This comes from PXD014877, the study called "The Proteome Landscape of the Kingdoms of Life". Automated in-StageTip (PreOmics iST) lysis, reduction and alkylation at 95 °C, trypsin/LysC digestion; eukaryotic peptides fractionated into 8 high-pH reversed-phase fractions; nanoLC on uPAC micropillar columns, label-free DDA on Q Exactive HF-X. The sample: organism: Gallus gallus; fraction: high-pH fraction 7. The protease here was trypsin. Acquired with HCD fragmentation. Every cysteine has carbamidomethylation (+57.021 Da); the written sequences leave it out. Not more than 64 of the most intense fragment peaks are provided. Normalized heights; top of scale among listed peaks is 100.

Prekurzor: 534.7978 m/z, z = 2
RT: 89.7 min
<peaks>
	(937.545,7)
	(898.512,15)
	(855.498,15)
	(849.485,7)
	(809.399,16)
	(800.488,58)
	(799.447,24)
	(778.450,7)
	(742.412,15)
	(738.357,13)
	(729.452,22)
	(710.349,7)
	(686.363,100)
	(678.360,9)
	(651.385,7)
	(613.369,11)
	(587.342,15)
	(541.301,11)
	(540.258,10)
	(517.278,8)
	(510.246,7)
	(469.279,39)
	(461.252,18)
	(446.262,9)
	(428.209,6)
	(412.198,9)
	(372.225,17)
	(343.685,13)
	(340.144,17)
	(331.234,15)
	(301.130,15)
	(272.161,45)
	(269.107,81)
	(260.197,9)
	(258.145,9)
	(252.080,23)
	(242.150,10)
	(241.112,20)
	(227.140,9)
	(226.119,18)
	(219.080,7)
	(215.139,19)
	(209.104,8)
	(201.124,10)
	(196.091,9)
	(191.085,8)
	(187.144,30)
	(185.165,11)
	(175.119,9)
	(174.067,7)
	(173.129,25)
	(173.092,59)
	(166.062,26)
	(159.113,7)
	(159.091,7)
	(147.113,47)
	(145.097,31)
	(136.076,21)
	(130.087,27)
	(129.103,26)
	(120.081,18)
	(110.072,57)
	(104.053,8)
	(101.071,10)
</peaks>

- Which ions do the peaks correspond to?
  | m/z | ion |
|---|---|
| 147.113 | y1 +K |
| 260.197 | y2 +I |
| 331.234 | y3 +A |
| 446.262 | y4 +D |
| 729.452 | y7 +GLI |
| 800.488 | y8 +A |
| 937.545 | y9 +H |
| 469.279 | y9 2+ |
| 269.107 | b2 +MH |
| 340.144 | b3 +A |
| 510.246 | b5 +GL |
| 738.357 | b7 +ID |
| 809.399 | b8 +A |
| 129.103 | y1-H2O |
| 130.087 | y1-NH3 |
| 241.112 | a2 |
| 242.150 | AGL internal |
| 104.053 | imm. M |
| 110.072 | imm. H |

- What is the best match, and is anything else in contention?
  1) MHAGLIDAIK | almost certain

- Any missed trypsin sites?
  No missed cleavages.